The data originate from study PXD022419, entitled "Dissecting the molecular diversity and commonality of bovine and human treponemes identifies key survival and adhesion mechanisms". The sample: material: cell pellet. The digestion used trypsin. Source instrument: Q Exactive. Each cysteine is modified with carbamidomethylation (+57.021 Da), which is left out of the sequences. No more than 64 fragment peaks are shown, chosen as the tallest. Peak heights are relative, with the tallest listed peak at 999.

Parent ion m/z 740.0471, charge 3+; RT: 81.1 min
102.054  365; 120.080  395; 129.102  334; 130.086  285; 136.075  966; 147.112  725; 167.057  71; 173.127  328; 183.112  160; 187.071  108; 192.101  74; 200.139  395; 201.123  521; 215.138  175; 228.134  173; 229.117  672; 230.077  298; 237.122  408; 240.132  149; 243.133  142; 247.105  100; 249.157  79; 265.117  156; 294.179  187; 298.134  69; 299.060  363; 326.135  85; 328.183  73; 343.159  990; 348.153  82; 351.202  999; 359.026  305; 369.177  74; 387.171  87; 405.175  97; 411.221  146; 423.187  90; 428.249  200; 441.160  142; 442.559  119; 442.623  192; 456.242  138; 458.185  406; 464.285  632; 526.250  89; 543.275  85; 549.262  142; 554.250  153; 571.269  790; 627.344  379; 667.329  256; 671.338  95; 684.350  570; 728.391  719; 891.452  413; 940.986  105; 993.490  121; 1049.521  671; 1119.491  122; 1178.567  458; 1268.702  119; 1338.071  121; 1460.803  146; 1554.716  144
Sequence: IDNIDIVGSIEGTYTYIGFK (prob. 99%)
Theoretical neutral mass: 2217.1205 Da; Error: -0.5 ppm; Precursor neutral mass: 2217.119 Da
Explained peaks:
351.202: y3
343.159: b3
136.075: Y immonium
571.269: b5
147.112: y1
728.391: y6
229.117: b2
1049.521: y9
464.285: y4
684.350: b6
201.123: a2
1178.567: y10
891.452: y7
237.122: int. TY-CO
458.185: int. DNID
200.139: int. NI-CO
120.080: F immonium
627.344: y5
102.054: E immonium
129.102: y1-H2O
230.077: int. DN
130.086: y1-NH3
667.329: b6-NH3
428.249: a4
294.179: y2
215.138: int. IE-CO
228.134: int. NI
265.117: int. TY
554.250: b5-NH3
243.133: int. IE
456.242: b4
187.071: int. EG
247.105: int. TY-H2O
423.187: int. GTYT
543.275: a5
326.135: b3-NH3
328.183: int. DIV